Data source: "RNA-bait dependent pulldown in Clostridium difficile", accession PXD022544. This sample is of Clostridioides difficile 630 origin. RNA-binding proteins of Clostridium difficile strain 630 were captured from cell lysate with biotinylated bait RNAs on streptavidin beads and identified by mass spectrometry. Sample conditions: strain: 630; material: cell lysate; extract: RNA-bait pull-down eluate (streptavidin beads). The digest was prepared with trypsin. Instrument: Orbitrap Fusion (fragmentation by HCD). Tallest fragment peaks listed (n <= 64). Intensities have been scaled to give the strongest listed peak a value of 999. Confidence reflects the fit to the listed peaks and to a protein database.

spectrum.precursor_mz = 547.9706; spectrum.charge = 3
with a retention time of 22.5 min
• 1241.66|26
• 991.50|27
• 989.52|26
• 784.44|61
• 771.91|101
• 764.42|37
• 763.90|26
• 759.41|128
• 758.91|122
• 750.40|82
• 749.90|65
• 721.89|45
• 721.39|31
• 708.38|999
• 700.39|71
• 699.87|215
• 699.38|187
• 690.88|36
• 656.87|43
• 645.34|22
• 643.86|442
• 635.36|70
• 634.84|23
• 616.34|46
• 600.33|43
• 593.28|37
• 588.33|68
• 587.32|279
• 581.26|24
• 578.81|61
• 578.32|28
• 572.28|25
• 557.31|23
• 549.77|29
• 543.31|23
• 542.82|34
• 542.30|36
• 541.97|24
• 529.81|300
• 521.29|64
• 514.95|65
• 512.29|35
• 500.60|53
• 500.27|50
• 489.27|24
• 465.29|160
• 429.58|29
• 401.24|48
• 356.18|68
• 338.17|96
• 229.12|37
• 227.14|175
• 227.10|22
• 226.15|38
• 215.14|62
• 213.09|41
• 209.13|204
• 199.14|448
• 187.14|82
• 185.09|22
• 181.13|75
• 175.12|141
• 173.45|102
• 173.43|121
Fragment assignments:
| m/z | ion |
|---|---|
| 175.12 | y1 |
| 199.14 | a2 |
| 209.13 | b2-18 |
| 227.14 | b2 |
| 229.12 | internal ID |
| 338.17 | b3-18 |
| 356.18 | b3 |
| 401.24 | y7(2+) |
| 429.58 | y11(3+) |
| 465.29 | y8(2+) |
| 489.27 | y4 |
| 521.29 | y9-17(2+) |
| 529.81 | y9(2+) |
| 541.97 | p-18(3+) |
| 542.30 | p-17(3+) |
| 578.32 | y10-18(2+) |
| 578.81 | y10-17(2+) |
| 587.32 | y10(2+) |
| 635.36 | y11-17(2+) |
| 643.86 | y11(2+) |
| 690.88 | b12(2+) |
| 699.38 | y12-18(2+) |
| 699.87 | y12-17(2+) |
| 708.38 | y12(2+) |
| 749.90 | y13-18(2+) |
| 750.40 | y13-17(2+) |
| 758.91 | y13(2+) |
| 759.41 | y13(2+) iso1 |
| 784.44 | y7-17 |
First choice: (+26.02)-VTEIDEKGRVNLSR - very likely, 85%
Calculated monoisotopic mass: 1640.8846 Da | Mass error: +3.3 ppm | Cleavages seen: 10 of 13 | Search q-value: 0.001 | Source protein: Polyribonucleotide nucleotidyltransferase (pnp, Q18BI4) | Species: Clostridioides difficile | Measured neutral mass: 1640.890 Da | Residues the ladder does not order: G8-V10, N11-L12